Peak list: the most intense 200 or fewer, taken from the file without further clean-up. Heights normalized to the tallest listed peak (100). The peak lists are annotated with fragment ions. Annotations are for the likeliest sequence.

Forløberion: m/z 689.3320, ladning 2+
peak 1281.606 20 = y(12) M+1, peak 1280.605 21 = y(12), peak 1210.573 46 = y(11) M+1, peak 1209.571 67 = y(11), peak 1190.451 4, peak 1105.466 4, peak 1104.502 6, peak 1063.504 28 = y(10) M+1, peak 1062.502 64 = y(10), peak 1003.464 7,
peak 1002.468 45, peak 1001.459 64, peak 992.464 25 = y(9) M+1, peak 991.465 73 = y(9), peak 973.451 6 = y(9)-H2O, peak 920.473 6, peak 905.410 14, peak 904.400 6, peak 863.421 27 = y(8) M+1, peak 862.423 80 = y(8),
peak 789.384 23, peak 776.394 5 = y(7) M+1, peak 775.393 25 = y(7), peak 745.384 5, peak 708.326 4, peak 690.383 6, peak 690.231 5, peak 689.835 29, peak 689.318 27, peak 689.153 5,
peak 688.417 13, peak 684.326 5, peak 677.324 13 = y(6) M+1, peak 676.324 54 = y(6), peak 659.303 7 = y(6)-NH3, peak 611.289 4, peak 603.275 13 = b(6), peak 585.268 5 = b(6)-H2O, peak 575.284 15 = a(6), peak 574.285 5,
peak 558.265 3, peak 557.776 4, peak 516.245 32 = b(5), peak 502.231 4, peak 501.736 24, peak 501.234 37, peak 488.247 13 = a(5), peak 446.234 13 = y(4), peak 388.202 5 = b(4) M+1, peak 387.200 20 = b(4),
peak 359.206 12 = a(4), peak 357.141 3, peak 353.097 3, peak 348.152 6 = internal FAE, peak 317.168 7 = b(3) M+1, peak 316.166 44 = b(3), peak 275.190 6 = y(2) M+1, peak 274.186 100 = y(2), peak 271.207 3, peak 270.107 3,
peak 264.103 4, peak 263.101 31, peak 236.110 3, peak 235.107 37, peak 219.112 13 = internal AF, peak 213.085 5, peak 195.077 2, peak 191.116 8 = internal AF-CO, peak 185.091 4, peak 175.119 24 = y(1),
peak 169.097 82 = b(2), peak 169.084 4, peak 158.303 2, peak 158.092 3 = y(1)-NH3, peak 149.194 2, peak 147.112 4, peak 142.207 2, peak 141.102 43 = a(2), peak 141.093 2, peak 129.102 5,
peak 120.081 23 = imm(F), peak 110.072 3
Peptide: PAFAESVTEGDVR
Estimated confidence: confident
Molecular formula: C59H92N16O22
Precursor mass error: -5.6 ppm
Matched intensity: 68%
Taxon: Homo sapiens
Precursor neutral mass: 1376.649 Da
Order not shown by the fragments: T8-E9, G10-D11

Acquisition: In terms of species, the sample is from Homo sapiens. Precursor fragmentation: HCD.